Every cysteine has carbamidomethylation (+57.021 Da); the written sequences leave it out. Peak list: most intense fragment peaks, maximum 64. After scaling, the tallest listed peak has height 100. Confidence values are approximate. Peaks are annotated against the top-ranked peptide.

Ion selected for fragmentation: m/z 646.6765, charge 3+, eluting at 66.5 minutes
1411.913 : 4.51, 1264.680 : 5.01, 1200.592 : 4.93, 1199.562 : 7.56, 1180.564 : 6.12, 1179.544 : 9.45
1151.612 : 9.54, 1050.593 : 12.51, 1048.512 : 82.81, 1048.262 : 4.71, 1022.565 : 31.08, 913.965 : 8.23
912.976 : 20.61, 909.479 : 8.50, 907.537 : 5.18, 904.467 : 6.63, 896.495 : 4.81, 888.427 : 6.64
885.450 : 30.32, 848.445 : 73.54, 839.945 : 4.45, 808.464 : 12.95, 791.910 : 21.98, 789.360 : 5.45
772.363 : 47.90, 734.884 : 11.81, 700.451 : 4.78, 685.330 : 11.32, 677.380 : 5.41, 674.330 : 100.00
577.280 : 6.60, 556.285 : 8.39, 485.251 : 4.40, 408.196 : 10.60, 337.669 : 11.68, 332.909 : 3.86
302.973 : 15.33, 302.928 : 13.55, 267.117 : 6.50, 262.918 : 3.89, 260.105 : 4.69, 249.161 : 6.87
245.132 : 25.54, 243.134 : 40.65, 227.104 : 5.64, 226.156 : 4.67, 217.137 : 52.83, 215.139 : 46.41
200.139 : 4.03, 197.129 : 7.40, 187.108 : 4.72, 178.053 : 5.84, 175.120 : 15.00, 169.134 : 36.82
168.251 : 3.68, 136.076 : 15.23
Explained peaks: 169.134 is internal PV-CO, 175.120 is y1+, 197.129 is internal PV, 215.139 is a2+, 227.104 is internal PE, 243.134 is b2+, 337.669 is y5++, 577.280 is y4+, 674.330 is y5+, 734.884 is y12++, 789.360 is y6+, 791.910 is y13++, 839.945 is y14-NH3++, 848.445 is y14++, 888.427 is y7+, 904.467 is y15-NH3++, 912.976 is y15++, 1050.593 is b9+, 1199.562 is y10+, 1264.680 is b11+
Sequence: LQ(deam)LNLRPVDVDPECLR (confident, 99%)
Mods: deamidation on Q2
Theoretical neutral mass: 1937.0040 Da
Cleavages seen: 10 of 15
Source protein: Histone acetyltransferase KAT6A (KAT6A, Q92794)
Location: 760-775
Species: Homo sapiens
Neutral mass: 1937.008 Da
Order taken from the database: L5-R6, P7-D9, E13-L15

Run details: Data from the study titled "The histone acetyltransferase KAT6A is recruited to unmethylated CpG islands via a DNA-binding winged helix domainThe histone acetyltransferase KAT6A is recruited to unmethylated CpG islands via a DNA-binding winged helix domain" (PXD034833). The sample derives from Homo sapiens. Sample details: strain: HEK293; material: cells; extract: FLAG immunoprecipitation. Protein digestion was performed with trypsin. The mass spectrometer used was Q Exactive HF, with HCD as the fragmentation method.